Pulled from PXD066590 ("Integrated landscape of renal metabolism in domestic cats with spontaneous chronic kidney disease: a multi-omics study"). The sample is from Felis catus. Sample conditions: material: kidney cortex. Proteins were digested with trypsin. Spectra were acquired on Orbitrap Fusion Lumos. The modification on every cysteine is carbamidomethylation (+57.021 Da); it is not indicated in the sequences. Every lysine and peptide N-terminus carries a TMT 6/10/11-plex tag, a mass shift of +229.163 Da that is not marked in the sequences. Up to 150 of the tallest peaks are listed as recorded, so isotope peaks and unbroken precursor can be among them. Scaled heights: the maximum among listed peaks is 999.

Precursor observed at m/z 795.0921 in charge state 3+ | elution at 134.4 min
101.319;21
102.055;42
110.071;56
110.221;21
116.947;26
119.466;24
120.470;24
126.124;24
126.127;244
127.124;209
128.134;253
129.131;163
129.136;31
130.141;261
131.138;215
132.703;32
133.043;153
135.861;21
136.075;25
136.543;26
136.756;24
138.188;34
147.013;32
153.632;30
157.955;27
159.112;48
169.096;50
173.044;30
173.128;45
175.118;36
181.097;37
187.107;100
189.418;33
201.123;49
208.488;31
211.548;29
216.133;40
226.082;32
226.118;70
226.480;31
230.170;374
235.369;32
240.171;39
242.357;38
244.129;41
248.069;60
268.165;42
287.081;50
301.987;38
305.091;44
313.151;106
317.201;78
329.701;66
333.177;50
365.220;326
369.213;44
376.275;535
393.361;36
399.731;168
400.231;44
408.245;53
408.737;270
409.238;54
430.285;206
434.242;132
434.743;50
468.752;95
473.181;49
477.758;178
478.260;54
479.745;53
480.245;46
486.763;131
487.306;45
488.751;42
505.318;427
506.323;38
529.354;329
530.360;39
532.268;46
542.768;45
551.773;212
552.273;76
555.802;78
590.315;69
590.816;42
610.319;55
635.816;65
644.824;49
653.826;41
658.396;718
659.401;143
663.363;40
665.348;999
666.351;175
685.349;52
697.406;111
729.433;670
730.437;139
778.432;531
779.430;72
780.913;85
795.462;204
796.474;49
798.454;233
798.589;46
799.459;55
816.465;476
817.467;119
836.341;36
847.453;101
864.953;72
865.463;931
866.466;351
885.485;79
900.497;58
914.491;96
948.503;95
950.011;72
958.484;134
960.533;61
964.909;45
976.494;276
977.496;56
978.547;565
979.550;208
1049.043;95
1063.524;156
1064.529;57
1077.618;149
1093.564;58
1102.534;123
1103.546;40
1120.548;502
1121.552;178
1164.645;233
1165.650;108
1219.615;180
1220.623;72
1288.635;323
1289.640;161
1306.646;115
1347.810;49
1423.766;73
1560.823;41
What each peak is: 376.275 y1, 505.318 y2, 665.348 y3, 333.177 y3^2, 778.432 y4, 865.463 y5, 978.547 y6, 1077.618 y7, 1164.645 y8, 317.201 b1, 430.285 b2, 529.354 b3, 658.396 b4, 729.433 b5, 816.465 b6, 976.494 b7, 1063.524 b8, 1120.548 b9, 1219.615 b10, 1306.646 b11, 487.306 y2-H2O, 847.453 y5-H2O, 960.533 y6-H2O, 798.454 b6-H2O, 958.484 b7-H2O, 1102.534 b9-H2O, 1288.635 b11-H2O, 948.503 a7, 159.112 int. VS-CO, 169.096 int. VS-H2O, 173.128 int. LS-CO, 187.107 int. VS, 201.123 int. LS, 226.118 int. SGV-H2O, 244.129 int. SGV, 248.069 int. SC, 287.081 int. CSG-H2O, 305.091 int. CSG, 102.055 immonium E, 133.043 immonium C(cam), 230.170 whole tag, 126.124 reporter ion, 126.127 reporter ion, 127.124 reporter ion, 128.134 reporter ion, 129.131 reporter ion, 129.136 reporter ion, 130.141 reporter ion, 131.138 reporter ion, 506.323 y2 M+1, 530.360 b3 M+1, 659.401 b4 M+1, 666.351 y3 M+1, 730.437 b5 M+1, 779.430 y4 M+1, 799.459 b6-H2O M+1, 817.467 b6 M+1, 866.466 y5 M+1, 977.496 b7 M+1, 979.550 y6 M+1, 1064.529 b8 M+1, 1103.546 b9-H2O M+1, 1121.552 b9 M+1, 1165.650 y8 M+1, 1220.623 b10 M+1, 1289.640 b11-H2O M+1
Best hit: SLVEASCSGVSVLSLCEK
Certainty: firm, 99%
PTMs: only the fixed ones
Monoisotopic mass: 2382.2540 Da
Cleavages seen: 17 of 17
Taxon: Felis catus
Observed mass: 2382.254 Da
Order not shown by the fragments: none